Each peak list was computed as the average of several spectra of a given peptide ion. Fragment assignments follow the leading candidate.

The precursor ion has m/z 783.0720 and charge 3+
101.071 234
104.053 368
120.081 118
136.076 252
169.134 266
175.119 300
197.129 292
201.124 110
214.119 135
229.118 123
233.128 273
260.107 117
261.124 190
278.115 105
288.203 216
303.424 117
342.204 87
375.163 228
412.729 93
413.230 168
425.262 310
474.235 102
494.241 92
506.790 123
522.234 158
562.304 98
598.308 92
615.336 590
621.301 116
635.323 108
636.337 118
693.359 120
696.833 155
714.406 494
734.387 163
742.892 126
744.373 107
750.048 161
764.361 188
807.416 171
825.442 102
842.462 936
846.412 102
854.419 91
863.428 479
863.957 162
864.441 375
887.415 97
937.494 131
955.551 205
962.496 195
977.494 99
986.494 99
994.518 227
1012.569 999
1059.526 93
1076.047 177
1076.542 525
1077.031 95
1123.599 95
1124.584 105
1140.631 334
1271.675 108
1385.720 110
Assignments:
* 101.071 = imm. Q
* 104.053 = imm. M
* 120.081 = imm. F
* 136.076 = imm. Y
* 169.134 = a2
* 175.119 = y1
* 197.129 = b2
* 201.124 = int EV-CO
* 214.119 = int VN
* 229.118 = int EV
* 233.128 = int PY-CO
* 260.107 = int MQ
* 261.124 = int PY
* 278.115 = int YN
* 288.203 = y2
* 342.204 = int LEV
* 375.163 = int PYN
* 425.262 = y3
* 474.235 = b4
* 506.790 = y8++
* 522.234 = int PYNF
* 562.304 = y9-NH3++
* 598.308 = y4-NH3
* 615.336 = y4
* 621.301 = b5
* 635.323 = int PYNFL
* 636.337 = y10++
* 693.359 = y11++
* 714.406 = y5
* 734.387 = b6
* 742.892 = y12++
* 750.048 = y18+++
* 764.361 = int PYNFLE
* 807.416 = y13++
* 825.442 = y6-NH3
* 842.462 = y6
* 846.412 = b7-NH3
* 863.428 = b7
* 863.957 = y14++
* 864.441 = b7 isotope
* 937.494 = y15++
* 955.551 = y7
* 962.496 = b8
* 994.518 = y16++
* 1012.569 = y8
* 1059.526 = b9-NH3
* 1076.047 = y17++
* 1076.542 = b9
* 1123.599 = y9-NH3
* 1124.584 = y18++
* 1140.631 = y9
* 1271.675 = y10
* 1385.720 = y11
Hits:
#1 VPYNFLEVNMQGIQVW(kyn)HLR 0.99
PTMs: oxidation to kynurenine on W16
Elemental formula: C108H163N29O28S
Intensity explained: 91%
Cleavages seen: 18 of 18
Organism: Escherichia coli

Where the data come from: Organism: Escherichia coli. Fragment ions were generated by HCD.